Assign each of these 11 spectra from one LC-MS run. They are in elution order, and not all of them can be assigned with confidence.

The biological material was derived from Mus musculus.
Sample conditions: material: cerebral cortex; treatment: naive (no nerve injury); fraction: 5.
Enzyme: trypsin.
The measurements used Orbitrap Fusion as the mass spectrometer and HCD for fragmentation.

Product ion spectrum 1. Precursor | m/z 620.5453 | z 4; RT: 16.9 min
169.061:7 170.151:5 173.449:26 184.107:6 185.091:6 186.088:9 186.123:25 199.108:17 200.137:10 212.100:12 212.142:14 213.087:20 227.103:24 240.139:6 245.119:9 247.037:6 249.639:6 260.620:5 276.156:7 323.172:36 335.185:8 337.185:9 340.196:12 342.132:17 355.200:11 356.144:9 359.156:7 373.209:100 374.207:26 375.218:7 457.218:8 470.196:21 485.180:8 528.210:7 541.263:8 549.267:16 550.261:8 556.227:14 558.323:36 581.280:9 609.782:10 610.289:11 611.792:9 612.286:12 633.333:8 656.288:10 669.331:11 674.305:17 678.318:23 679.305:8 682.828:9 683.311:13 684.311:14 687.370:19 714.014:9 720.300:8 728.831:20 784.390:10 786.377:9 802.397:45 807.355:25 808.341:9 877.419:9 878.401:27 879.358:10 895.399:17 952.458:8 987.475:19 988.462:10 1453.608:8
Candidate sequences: {"(+26.02)-QGKPEEEAKPDEQGQDEGKPEK": "35%"}
Peak labels:
184.107	a2
185.091	int(PD-CO)
186.088	int(QG)
186.123	int(GK)
199.108	int(PE-CO)
200.137	int(AK)
212.100	b2
213.087	int(PD)
227.103	int(PE)
276.156	y2
323.172	b3-NH3
335.185	y6-H2O^2+
340.196	b3
342.132	int(PDE)
355.200	y3-H2O
356.144	int(PEE)
373.209	y3
457.218	y8-NH3^2+
549.267	b5-NH3
556.227	int(PEEEA)
558.323	y5
609.782	b11-NH3^2+
610.289	b11-NH3^2+ isotope
674.305	b12-NH3^2+
678.318	b6-NH3
682.828	b12^2+
687.370	y6
728.831	y13^2+
784.390	y7-H2O
802.397	y7
807.355	b7-NH3
877.419	b8-H2O
878.401	b8-NH3
895.399	b8
987.475	y9

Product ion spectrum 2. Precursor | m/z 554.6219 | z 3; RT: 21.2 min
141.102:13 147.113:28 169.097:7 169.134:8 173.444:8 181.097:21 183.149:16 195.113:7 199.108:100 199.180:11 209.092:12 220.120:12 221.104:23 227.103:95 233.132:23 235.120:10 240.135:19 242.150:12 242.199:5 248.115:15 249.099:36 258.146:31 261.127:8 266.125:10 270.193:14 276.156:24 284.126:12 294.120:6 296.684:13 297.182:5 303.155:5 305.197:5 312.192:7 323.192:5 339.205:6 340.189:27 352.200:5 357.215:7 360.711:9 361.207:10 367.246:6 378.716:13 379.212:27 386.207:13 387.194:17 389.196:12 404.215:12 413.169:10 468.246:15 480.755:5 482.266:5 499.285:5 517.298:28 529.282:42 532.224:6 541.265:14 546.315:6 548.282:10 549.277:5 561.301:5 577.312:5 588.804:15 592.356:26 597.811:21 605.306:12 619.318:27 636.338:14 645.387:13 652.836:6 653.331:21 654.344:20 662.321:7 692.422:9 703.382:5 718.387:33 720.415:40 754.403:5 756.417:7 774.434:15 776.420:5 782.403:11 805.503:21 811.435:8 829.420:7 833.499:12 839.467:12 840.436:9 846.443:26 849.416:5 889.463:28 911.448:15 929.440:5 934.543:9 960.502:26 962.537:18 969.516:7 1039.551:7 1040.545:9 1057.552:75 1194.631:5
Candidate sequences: {"(+26.02)-EAIQHPADEKLQEK": "90%"}
Peak labels:
141.102	int(PA-CO)
147.113	y1
169.097	int(PA)
199.108	a2
209.092	b2-H2O
227.103	b2
235.120	int(HP)
242.150	int(IQ)
258.146	y2-H2O
266.125	int(QH)
276.156	y2
284.126	int(PAD)
303.155	b5^2+
312.192	a3
340.189	b3
378.716	y6-H2O^2+
379.212	y6-NH3^2+
386.207	y3-H2O
404.215	y3
413.169	int(PADE)
468.246	b4
480.755	y8^2+
499.285	y4-H2O
517.298	y4
529.282	y9^2+
541.265	int(PADEK)
577.312	a5
588.804	y10-H2O^2+
597.811	y10^2+
605.306	b5
645.387	y5
652.836	y11-H2O^2+
653.331	y11-NH3^2+
654.344	int(PADEKL)
718.387	y12^2+
756.417	y6-H2O
774.434	y6
889.463	y7
960.502	y8
1039.551	y9-H2O
1040.545	y9-H2O isotope
1057.552	y9

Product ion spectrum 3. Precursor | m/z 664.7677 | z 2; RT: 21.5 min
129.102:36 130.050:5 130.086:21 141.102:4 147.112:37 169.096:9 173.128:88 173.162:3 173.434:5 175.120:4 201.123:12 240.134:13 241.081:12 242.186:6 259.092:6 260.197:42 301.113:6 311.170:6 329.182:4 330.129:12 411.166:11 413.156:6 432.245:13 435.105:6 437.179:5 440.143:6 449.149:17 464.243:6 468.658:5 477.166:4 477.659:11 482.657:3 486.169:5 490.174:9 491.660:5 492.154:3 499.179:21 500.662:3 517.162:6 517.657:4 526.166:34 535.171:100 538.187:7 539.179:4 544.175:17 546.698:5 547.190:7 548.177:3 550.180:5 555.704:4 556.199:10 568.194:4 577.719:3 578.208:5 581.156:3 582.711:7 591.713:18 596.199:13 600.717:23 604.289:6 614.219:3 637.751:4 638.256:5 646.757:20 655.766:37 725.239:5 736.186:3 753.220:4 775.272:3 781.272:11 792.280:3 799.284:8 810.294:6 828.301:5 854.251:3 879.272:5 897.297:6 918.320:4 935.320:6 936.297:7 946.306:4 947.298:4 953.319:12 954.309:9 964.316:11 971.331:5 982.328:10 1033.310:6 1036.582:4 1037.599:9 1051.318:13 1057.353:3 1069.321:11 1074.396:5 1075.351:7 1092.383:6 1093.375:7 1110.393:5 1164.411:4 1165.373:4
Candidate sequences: {"SIQGDGEGDGDLK, carrying a calcium ion in place of two protons (+37.947 Da) at an undetermined site": "90%"}
Peak labels:
129.102	y1-H2O
130.086	y1-NH3
147.112	y1
173.128	a2
201.123	b2
242.186	y2-H2O
260.197	y2
311.170	b3-H2O
329.182	b3
432.245	y4
539.179	b5
555.704	y11-H2O^2+
556.199	y11-NH3^2+
596.199	b6
604.289	y6
655.766	precursor-H2O^2+
725.239	b7
879.272	b9-H2O
897.297	b9
936.297	b10-H2O
954.309	b10
982.328	y10-H2O
1051.318	b11-H2O
1110.393	y11-H2O
1164.411	b12-H2O

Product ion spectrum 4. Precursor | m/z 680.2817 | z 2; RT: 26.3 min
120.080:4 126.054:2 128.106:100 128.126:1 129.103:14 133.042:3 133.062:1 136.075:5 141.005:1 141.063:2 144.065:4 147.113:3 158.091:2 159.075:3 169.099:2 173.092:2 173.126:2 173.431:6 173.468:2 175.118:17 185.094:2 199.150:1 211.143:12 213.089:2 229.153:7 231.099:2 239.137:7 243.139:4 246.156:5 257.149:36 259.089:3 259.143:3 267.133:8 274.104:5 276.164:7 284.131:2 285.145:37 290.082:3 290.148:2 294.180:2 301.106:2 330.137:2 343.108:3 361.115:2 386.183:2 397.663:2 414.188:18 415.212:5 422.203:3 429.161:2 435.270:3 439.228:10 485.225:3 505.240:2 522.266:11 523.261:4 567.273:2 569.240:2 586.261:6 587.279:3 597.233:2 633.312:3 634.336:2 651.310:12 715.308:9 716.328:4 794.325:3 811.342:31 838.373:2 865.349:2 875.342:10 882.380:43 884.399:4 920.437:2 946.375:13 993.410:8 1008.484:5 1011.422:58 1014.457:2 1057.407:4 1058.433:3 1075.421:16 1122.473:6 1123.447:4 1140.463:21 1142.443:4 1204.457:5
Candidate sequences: {"(+42.01)-IEEAC(+57.02)EM(+15.99)YTR": "90%"}
Peak labels:
128.106	a1
133.042	Imm-C(cam)
136.075	Imm-Y
158.091	y1-NH3
175.118	y1
257.149	a2
259.143	y2-NH3
267.133	b2-H2O
276.164	y2
285.145	b2
290.082	int(C(+57.02)E)
343.108	int(EAC(+57.02)-H2O)
361.115	int(EAC(+57.02))
414.188	b3
422.203	y3-NH3
429.161	y6-H2O^2+
439.228	y3
485.225	b4
522.266	y4-CH4SO
569.240	y4-NH3
586.261	y4
651.310	y5-CH4SO
715.308	y5
811.342	y6-CH4SO
875.342	y6
882.380	y7-CH4SO
946.375	y7
1011.422	y8-CH4SO
1057.407	y8-H2O
1075.421	y8
1140.463	y9-CH4SO
1204.457	y9

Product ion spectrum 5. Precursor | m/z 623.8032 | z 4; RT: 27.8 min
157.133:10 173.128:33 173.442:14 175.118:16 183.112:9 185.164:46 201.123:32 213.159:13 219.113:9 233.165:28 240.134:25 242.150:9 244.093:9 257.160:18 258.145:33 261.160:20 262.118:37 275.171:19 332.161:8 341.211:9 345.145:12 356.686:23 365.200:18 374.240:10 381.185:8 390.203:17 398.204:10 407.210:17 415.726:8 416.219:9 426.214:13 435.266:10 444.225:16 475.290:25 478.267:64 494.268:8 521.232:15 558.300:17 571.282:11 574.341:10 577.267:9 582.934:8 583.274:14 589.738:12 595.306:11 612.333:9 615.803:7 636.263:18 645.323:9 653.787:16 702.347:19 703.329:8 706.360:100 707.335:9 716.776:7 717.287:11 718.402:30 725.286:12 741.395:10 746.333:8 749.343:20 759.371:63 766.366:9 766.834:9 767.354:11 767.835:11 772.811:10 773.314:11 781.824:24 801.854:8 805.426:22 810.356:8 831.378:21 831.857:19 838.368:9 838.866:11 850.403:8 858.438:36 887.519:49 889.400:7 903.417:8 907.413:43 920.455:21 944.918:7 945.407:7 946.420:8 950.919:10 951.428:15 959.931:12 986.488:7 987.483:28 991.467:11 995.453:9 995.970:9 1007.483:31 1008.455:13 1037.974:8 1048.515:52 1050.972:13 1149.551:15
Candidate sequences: {"VLQYYQESEKPEELGSVTVQK, carrying a calcium ion in place of two protons (+37.947 Da) at an undetermined site": "40%"}
Peak labels:
185.164	a2
213.159	b2
257.160	y2-H2O
258.145	y2-NH3
275.171	y2
374.240	y3
475.290	y4
653.787	b10^2+
718.402	y7
766.834	b12^2+
907.413	b15-H2O^2+
950.919	b16-H2O^2+
951.428	b16-NH3^2+
959.931	b16^2+
1050.972	b18-H2O^2+

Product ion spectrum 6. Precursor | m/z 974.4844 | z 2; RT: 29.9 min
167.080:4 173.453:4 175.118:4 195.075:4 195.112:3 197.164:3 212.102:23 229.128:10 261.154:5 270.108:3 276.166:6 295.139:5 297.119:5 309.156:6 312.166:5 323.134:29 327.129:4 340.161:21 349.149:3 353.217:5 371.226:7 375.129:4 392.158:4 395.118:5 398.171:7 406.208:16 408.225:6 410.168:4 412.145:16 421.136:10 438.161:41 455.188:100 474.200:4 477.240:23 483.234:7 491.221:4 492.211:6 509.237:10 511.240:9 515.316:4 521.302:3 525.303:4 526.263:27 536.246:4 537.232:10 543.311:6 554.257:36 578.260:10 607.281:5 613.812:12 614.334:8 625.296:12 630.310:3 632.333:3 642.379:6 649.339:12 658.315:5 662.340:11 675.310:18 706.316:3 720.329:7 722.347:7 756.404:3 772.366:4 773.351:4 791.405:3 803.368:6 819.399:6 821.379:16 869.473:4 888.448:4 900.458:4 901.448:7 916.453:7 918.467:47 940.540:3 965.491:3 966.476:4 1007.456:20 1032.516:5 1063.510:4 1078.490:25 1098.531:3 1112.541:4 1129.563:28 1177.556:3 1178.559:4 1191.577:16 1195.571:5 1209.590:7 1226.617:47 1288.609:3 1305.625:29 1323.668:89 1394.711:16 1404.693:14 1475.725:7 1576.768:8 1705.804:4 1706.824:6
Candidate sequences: {"(+26.02)-QGQDVAPPPNPGDQIFNK": "90%"}
Peak labels:
195.075	b2-NH3
195.112	int(PP)
212.102	b2
261.154	y2
270.108	int(PGD)
309.156	int(PPN)
312.166	a3
323.134	b3-NH3
340.161	b3
406.208	int(PPPN)
408.225	y3
438.161	b4-NH3
455.188	b4
526.263	a5
536.246	b5-H2O
537.232	b5-NH3
554.257	b5
578.260	int(PPNPGD)
607.281	b6-H2O
613.812	y11^2+
625.296	b6
658.315	int(PGDQIF)
662.340	y12^2+
722.347	b7
791.405	a8
819.399	b8
900.458	y8-H2O
901.448	y8-NH3
916.453	b9
918.467	y8
1032.516	y9
1112.541	y10-NH3
1129.563	y10
1209.590	y11-NH3
1226.617	y11
1323.668	y12
1394.711	y13

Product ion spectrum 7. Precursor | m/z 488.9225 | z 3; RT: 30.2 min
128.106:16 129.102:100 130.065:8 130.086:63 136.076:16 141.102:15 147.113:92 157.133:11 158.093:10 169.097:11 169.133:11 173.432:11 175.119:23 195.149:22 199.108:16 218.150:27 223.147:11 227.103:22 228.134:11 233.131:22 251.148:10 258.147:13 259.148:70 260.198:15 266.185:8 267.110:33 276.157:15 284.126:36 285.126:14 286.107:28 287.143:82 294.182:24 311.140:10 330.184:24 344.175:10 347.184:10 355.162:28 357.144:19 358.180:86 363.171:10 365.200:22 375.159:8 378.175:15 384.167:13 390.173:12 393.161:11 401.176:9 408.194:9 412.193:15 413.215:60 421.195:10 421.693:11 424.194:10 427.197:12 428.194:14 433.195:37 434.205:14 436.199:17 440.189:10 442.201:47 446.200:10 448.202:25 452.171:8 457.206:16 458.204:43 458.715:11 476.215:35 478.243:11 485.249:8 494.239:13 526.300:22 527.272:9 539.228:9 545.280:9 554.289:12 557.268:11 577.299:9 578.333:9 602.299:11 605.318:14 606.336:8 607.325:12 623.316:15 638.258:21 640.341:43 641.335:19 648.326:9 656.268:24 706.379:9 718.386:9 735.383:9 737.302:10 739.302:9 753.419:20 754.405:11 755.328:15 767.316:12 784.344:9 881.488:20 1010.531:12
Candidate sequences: {"(+26.02)-M(+15.99)LAPEGALNIHEK": "85%"}
Peak labels:
129.102	y1-H2O
130.086	y1-NH3
147.113	y1
258.147	y2-H2O
259.148	a2
276.157	y2
284.126	int(PEG)
287.143	b2
294.182	b3-CH4SO
330.184	a3
355.162	int(APEG)
358.180	b3
413.215	y3
494.239	int(NIHE)
526.300	y4
545.280	y10-H2O^2+
554.289	y10^2+
577.299	b6-CH4SO
623.316	y5-NH3
640.341	y5
753.419	y6
881.488	y8
1010.531	y9

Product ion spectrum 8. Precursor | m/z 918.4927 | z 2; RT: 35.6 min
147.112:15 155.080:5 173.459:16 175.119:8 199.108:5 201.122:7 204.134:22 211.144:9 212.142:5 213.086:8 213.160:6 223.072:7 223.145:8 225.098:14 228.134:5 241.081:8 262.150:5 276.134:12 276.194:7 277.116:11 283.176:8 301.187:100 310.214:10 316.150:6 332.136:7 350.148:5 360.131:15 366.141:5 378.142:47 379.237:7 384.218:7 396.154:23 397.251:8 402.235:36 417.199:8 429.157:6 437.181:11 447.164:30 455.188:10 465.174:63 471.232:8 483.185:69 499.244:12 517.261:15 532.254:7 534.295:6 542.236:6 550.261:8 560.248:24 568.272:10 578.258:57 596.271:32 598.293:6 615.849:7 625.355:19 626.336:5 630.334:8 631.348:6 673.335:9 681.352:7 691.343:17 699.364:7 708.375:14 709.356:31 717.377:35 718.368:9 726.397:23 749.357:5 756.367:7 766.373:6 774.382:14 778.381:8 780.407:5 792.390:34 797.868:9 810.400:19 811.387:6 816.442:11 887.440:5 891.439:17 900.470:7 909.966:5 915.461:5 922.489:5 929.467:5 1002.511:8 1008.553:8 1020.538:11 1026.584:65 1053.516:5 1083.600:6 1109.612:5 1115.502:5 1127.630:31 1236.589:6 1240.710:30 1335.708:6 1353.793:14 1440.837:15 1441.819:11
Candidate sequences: {"(+42.01)-ESHSILTPLVSLDTPGK": "90%"}
Peak labels:
147.112	y1
155.080	int(PG)
199.108	int(TP)
201.122	int(SI)
204.134	y2
211.144	int(PL)
213.160	int(LV)
225.098	int(SH)
241.081	b2-H2O
283.176	y3-H2O
301.187	y3
310.214	int(PLV)
316.150	int(SLD)
378.142	b3-H2O
384.218	y4-H2O
396.154	b3
402.235	y4
417.199	int(SLDT)
455.188	a4
465.174	b4-H2O
483.185	b4
499.244	y5-H2O
517.261	y5
568.272	a5
578.258	b5-H2O
596.271	b5
625.355	int(PLVSLD)
681.352	a6
691.343	b6-H2O
699.364	y7-H2O
709.356	b6
717.377	y7
792.390	b7-H2O
810.400	b7
816.442	y8
909.966	precursor-NH3^2+
1002.511	b9-H2O
1020.538	b9
1026.584	y10
1109.612	y11-H2O
1127.630	y11
1240.710	y12
1353.793	y13
1440.837	y14

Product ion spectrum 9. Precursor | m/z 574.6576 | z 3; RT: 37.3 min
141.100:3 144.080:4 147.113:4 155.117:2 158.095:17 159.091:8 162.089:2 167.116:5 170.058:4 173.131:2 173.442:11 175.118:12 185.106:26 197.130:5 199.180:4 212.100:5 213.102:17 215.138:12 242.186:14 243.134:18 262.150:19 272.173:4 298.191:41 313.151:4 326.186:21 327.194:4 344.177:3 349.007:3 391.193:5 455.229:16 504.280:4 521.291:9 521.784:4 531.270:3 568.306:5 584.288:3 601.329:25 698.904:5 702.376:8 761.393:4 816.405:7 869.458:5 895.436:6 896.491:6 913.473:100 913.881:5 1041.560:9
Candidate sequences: {"(+26.02)-LWELLKPNTPLESR": "85%"}
Peak labels:
158.095	y1-NH3
159.091	Imm-W
175.118	y1
212.100	int(PN)
215.138	int(EL-CO)
242.186	int(LK)
243.134	int(EL)
262.150	y2
298.191	a2
313.151	int(PNT)
326.186	b2
391.193	y3
455.229	b3
504.280	y4
521.291	y9^2+
568.306	b4
601.329	y5
698.904	y12^2+
702.376	y6
816.405	y7
913.473	y8
1041.560	y9

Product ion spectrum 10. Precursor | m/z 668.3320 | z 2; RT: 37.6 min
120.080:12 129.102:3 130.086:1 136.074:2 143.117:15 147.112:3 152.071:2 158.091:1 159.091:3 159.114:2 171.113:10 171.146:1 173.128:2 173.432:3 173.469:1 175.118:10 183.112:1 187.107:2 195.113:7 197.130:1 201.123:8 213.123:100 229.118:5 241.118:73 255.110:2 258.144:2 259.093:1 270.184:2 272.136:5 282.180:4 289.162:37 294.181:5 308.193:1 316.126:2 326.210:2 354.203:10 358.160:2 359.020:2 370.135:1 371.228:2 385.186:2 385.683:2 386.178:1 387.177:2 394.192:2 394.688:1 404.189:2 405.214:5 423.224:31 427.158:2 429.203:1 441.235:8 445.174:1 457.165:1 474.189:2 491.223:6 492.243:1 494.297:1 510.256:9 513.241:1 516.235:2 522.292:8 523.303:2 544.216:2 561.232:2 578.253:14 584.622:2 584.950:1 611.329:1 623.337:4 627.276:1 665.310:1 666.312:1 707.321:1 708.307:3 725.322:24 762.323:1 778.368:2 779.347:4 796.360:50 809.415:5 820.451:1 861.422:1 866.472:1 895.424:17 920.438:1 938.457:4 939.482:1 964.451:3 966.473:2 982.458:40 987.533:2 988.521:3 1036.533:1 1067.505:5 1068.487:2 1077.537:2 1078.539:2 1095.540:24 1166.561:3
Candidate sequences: {"(+26.02)-DVLSVAFSSDNR": "85%"}
Peak labels:
120.080	Imm-F
143.117	int(VA-CO)
158.091	y1-NH3
159.114	int(SV-CO)
171.113	int(VA)
173.128	int(LS-CO)
175.118	y1
183.112	int(LS-H2O)
187.107	int(SV)
201.123	int(LS)
213.123	a2
241.118	b2
258.144	int(SVA)
272.136	y2-NH3
289.162	y2
326.210	a3
354.203	b3
371.228	int(LSVA)
386.178	y3-H2O
404.189	y3
405.214	int(SVAF)
423.224	b4-H2O
441.235	b4
474.189	y4-NH3
491.223	y4
522.292	b5-H2O
561.232	y5-NH3
578.253	y5
725.322	y6
796.360	y7
895.424	y8
964.451	y9-H2O
982.458	y9
1077.537	y10-H2O
1078.539	y10-H2O isotope
1095.540	y10

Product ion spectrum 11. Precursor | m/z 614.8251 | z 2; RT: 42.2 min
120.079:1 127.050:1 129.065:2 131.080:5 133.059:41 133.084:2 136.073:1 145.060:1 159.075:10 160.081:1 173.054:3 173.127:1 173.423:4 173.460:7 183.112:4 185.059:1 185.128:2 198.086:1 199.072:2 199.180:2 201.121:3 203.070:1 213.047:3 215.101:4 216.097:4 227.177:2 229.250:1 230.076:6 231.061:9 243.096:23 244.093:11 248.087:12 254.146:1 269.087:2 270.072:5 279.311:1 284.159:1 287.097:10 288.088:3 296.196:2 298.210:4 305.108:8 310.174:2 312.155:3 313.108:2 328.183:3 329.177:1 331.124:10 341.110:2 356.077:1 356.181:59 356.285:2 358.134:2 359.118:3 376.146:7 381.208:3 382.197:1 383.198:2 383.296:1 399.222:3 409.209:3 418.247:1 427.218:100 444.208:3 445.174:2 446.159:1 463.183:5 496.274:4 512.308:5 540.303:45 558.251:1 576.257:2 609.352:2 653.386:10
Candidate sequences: {"(+26.02)-TDLALILSAGDN": "90%"}
Peak labels:
129.065	int(AG)
131.080	int(SA-CO)
133.059	y1
145.060	int(GD-CO)
159.075	int(SA)
160.081	int(SA) isotope
173.054	int(GD)
173.127	int(LS-CO)
183.112	int(LS-H2O)
185.128	int(LA)
198.086	int(SAG-H2O)
199.180	int(LI-CO)
201.121	int(LS)
215.101	a2
216.097	int(SAG)
227.177	int(LI)
230.076	y2-H2O
231.061	y2-NH3
243.096	b2
244.093	int(AGD)
248.087	y2
287.097	y3-H2O
298.210	int(LAL)
305.108	y3
328.183	a3
331.124	int(SAGD)
356.181	b3
358.134	y4-H2O
359.118	y4-NH3
376.146	y4
399.222	a4
409.209	b4-H2O
427.218	b4
445.174	y5-H2O
463.183	y5
512.308	a5
540.303	b5
558.251	y6-H2O
576.257	y6
653.386	b6